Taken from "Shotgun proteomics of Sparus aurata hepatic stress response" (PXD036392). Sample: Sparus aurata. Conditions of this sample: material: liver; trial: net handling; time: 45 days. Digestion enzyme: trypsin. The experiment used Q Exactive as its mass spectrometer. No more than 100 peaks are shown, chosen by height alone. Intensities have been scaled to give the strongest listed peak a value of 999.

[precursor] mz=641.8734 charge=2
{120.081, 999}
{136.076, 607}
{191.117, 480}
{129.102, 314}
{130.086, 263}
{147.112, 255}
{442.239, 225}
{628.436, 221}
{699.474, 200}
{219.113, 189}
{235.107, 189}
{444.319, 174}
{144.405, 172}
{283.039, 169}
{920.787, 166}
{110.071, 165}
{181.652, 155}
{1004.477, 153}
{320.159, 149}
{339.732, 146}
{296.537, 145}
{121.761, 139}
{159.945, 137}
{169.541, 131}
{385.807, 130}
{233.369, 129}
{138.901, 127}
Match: AFTTYAAIAILK, very high, 99%
Elemental formula: C62H99N13O16 | Calculated mass: 1281.7333 Da | Intensity explained: 64% | Bonds covered: 6 of 11 | Protein: Microsomal glutathione S-transferase 1 (MGST1, A0A671VD98) | Residues: 12-23 | Organism: Sparus aurata | Measured neutral mass: 1281.732 Da
Marked peaks:
y1: 147.112
y4: 444.319
y6: 628.436
y7: 699.474
b2: 219.113
b3: 320.159
y1-H2O: 129.102
y1-NH3: 130.086
a2: 191.117
int YA: 235.107
Imm-F: 120.081
Imm-Y: 136.076